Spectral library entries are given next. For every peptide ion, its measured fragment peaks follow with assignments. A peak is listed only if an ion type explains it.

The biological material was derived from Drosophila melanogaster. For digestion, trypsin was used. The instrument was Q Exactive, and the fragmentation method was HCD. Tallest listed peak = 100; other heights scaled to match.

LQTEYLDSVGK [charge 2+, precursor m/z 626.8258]
1011.498 [100] = y9
242.150 [96] = b2
204.134 [71] = y2
225.123 [62] = b2-17
390.235 [57] = y4
505.261 [48] = y5
136.076 [47] = imm. Y
781.410 [46] = y7
129.102 [43] = y1-18
618.350 [39] = y6
231.097 [28] = internal TE
147.113 [27] = y1
394.161 [26] = internal TEY
561.278 [24] = y10-18^2
303.202 [24] = y3
910.452 [22] = y8
392.181 [21] = internal YLD
130.086 [18] = y1-17
1122.529 [18] = y10-17
186.124 [16] = y2-18
102.055 [14] = imm. E
101.071 [13] = imm. Q
213.087 [11] = internal TE-18
Conf.: 0.99